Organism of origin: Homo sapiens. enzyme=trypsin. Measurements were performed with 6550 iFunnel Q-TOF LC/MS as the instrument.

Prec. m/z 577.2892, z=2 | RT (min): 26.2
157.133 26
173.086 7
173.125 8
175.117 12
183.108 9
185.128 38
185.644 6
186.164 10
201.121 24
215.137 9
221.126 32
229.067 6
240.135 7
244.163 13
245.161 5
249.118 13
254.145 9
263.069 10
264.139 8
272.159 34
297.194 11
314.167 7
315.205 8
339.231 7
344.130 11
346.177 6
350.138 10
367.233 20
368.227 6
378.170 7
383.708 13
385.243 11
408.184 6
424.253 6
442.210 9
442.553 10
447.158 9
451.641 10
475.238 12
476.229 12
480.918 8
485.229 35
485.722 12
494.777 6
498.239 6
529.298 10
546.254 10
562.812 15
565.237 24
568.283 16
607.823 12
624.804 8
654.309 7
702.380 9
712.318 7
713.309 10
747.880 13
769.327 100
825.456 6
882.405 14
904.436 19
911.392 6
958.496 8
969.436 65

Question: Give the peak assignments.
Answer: 157.133 = a2, 175.117 = y1, 185.128 = b2, 201.121 = int LS, 244.163 = a3, 254.145 = b3-H2O, 272.159 = b3, 367.233 = b4-H2O, 385.243 = b4, 424.253 = b5-H2O, 476.229 = y8-H2O++, 485.229 = y8++, 565.237 = y4, 568.283 = prec-H2O++, 712.318 = y5, 769.327 = y6, 882.405 = y7, 969.436 = y8

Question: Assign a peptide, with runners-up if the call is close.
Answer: ALSIGFETC(+57.02)R
How sure: confident, 99%

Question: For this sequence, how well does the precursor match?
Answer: The expected m/z is 577.2871, making the error +3.6 ppm.

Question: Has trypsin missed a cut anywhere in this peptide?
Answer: Count: 0.

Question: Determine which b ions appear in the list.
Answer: b2, b3 and b4.